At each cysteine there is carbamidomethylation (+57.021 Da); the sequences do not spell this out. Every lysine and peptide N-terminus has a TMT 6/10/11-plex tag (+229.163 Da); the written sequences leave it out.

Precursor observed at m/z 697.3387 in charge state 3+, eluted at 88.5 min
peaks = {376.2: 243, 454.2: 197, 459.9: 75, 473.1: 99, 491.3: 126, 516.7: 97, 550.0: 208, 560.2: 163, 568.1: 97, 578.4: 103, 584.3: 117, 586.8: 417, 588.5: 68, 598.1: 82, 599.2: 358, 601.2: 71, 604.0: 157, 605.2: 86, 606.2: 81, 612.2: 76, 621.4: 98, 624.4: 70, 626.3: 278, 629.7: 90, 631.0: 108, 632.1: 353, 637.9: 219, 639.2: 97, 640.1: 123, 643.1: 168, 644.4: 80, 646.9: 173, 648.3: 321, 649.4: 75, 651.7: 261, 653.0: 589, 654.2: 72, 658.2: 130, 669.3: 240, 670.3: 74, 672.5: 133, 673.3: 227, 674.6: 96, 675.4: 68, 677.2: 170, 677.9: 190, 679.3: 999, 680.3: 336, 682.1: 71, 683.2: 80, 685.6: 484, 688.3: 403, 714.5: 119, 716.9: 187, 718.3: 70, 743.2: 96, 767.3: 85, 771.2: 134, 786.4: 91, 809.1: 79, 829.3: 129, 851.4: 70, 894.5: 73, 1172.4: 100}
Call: EELLDDNNFIS(ph)DK [firm]
Modifications: phosphorylation on S11 | Cleavages seen: 9 of 12 | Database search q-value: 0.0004 | Protein: Zinc finger protein 644 (ZNF644, Q9H582) | Position in protein: 40-52 | Order not shown by the fragments: E1-L3, D6-N7
Interpreted peaks: y1 376.2; y2 491.3; y3 658.2; y4 771.2; y5++ 459.9; y6++ 516.7; b3 601.2; b4 714.5; b5 829.3; b8 1172.4; b8++ 586.8; b10++ 716.9; y3-H3PO4 560.2; y4-H3PO4 673.3; b12-H3PO4++ 809.1; b6++ or y2-H2O 473.1

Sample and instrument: The sample derives from Homo sapiens. Proteins were digested with trypsin. The instrument in this experiment was Orbitrap Fusion Lumos; ions were fragmented by CID. Low-resolution MS/MS; allow 0.5 m/z on fragment masses.